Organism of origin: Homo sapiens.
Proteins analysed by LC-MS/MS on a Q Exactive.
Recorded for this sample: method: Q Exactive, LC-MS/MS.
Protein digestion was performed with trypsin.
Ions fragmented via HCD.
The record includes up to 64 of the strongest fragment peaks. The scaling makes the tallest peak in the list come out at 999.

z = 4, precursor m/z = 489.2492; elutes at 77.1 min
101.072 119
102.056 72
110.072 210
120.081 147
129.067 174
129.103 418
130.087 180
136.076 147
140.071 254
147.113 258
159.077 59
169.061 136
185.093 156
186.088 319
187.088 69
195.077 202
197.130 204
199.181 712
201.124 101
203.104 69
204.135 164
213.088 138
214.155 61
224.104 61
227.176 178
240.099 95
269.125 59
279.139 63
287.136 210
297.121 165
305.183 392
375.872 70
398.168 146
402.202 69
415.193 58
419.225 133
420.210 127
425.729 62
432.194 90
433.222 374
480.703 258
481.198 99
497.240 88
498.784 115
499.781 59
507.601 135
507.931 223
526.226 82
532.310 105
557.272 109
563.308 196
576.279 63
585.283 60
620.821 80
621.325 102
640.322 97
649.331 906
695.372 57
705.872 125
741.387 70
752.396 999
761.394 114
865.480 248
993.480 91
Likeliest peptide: ETGQQIGDEVRALHDTGK - confident
Modified residues: none; Formula: C80H132N26O31; Error: +6.4 ppm; Matched intensity: 46%; Neutral mass: 1952.968 Da; Order taken from the database: E1-Q5, V10-R11, A12-L13
Peak labels: 147.113 = y1 | 204.135 = y2 | 305.183 = y3 | 420.210 = y4 | 557.272 = y5 | 279.139 = y5^2 | 741.387 = y7 | 498.784 = y9^2 | 563.308 = y10^2 | 375.872 = y10^3 | 620.821 = y11^2 | 649.331 = y12^2 | 433.222 = y12^3 | 705.872 = y13^2 | 129.103 = y1-H2O | 130.087 = y1-NH3 | 402.202 = y4-H2O | 640.322 = y12-H2O^2 | 761.394 = y14-NH3^2 | 213.088 = b2-H2O | 398.168 = b4-H2O | 526.226 = b5-H2O | 102.056 = a1 | 203.104 = a2 | 269.125 = internal-TGQ-H2O | 287.136 = internal-TGQ | 415.193 = internal-TGQQ | 101.072 = Q immonium | 110.072 = H immonium | 621.325 = y11^2 iso1